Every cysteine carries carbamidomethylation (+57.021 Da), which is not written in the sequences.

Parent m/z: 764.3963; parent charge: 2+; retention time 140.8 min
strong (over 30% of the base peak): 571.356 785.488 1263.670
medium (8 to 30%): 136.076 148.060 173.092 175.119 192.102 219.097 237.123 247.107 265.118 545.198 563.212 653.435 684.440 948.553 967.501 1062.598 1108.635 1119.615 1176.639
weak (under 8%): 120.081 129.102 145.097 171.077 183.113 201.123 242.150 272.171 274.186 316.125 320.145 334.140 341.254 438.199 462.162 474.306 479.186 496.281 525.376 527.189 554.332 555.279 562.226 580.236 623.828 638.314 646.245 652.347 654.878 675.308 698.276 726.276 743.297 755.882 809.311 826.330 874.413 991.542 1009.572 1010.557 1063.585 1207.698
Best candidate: no reliable match

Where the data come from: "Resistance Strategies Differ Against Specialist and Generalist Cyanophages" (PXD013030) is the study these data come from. Recorded for this sample: organism: Synechococcus; treatment: cyanophage infection. Cleavage enzyme: trypsin. Fragment spectra were generated by HCD and measured on Q Exactive.